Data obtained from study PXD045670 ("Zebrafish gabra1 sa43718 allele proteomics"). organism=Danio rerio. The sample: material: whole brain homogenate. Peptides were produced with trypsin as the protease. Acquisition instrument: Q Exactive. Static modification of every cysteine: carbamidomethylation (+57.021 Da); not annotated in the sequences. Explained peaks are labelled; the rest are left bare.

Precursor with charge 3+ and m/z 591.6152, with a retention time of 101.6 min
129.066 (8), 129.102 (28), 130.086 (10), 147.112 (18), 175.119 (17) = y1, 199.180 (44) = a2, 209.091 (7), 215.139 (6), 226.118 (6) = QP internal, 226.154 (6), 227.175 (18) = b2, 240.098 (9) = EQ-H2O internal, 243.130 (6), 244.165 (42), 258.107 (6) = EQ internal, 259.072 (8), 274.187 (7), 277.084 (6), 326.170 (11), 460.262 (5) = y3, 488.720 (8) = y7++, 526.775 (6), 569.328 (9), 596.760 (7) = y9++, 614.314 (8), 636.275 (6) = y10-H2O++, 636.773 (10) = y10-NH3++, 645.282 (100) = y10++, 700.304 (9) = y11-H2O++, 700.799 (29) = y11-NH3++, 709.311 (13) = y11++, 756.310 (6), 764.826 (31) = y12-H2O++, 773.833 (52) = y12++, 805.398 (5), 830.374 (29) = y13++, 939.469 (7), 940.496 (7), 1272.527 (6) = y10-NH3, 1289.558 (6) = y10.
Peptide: ILEQPSEEEEERER
Estimated probability: 0.99
Mods: none
Matched intensity: 66%
Backbone bonds with an ion: 8 of 13
Protein: Serrate RNA effector molecule homolog (srrt, Q66I22)
Neutral mass: 1771.824 Da
Order not fixed by the main ion series: S6-E7, R12-E13